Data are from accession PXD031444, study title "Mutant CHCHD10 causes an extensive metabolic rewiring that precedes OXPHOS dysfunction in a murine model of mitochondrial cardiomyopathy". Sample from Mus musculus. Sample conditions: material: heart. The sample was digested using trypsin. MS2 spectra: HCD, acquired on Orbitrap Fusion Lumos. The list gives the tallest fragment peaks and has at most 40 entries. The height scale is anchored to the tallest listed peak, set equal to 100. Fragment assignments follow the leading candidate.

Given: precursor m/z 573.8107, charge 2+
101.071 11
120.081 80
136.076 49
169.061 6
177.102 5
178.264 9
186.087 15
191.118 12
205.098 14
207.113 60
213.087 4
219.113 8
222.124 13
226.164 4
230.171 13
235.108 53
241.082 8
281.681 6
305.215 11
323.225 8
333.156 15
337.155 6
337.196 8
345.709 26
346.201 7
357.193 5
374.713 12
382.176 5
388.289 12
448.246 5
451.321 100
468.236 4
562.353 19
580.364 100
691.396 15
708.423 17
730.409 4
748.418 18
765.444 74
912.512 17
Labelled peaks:
451.321	y1 +K[+304.2071]
580.364	y2 +E
708.423	y3 +Q
765.444	y4 +G
912.512	y5 +F
235.108	b2 +YA
382.176	b3 +F
562.353	y2-H2O
691.396	y3-NH3
748.418	y4-NH3
374.713	y4-NH3^2
448.246	y5-NH3^2
207.113	a2
177.102	int. FG-CO
186.087	int. GQ
191.118	int. AF-CO
205.098	int. FG
219.113	int. AF
333.156	int. FGQ
101.071	immonium Q
120.081	immonium F
136.076	immonium Y
305.215	cleaved tag
Top candidate: YAFGQEK[+304.2071], probability 0.98
Modified residues: a TMTpro tag on K7
Theoretical neutral mass: 1145.6042 Da
Share of listed intensity explained: 83%
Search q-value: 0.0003
Protein match: NADH dehydrogenase [ubiquinone] 1 alpha subcomplex subunit 2 (Ndufa2, Q9CQ75)
Residues the ladder does not order: Y1-A2